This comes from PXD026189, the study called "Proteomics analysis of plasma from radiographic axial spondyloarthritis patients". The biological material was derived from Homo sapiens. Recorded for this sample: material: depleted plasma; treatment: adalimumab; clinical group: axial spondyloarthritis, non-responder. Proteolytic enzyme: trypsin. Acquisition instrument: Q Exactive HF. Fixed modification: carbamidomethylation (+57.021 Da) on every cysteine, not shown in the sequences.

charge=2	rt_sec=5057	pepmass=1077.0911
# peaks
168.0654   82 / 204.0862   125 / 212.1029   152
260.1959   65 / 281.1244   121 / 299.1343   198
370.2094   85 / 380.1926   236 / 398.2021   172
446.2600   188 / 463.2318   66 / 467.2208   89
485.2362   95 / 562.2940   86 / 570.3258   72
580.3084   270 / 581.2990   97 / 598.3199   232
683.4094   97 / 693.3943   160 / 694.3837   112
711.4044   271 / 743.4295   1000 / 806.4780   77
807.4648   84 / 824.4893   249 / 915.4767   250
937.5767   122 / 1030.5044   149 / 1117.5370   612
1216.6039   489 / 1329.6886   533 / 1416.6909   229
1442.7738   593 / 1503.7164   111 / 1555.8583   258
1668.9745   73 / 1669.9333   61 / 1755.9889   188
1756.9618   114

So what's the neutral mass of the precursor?
Computed: 2152.168 Da. Method: (m/z − 1.00728) × 2.

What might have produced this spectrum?
PNSVSLIILVSDGDPTVGELK 99%

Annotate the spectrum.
{"260.1959": "y2", "446.2600": "y4", "743.4295": "y7", "915.4767": "y9", "1030.5044": "y10", "1117.5370": "y11", "1216.6039": "y12", "1329.6886": "y13", "1442.7738": "y14", "1555.8583": "y15", "1755.9889": "y17", "212.1029": "b2", "299.1343": "b3", "398.2021": "b4", "485.2362": "b5", "598.3199": "b6", "711.4044": "b7", "824.4893": "b8", "937.5767": "b9", "281.1244": "b3-H2O", "380.1926": "b4-H2O", "467.2208": "b5-H2O", "580.3084": "b6-H2O", "581.2990": "b6-NH3", "693.3943": "b7-H2O", "694.3837": "b7-NH3", "806.4780": "b8-H2O", "807.4648": "b8-NH3", "370.2094": "a4", "570.3258": "a6", "683.4094": "a7"}

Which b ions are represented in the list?
b2, b3, b4, b5, b6, b7, b8 and b9.

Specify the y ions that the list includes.
y2, y4, y7, y9, y10, y11, y12, y13, y14, y15 and y17.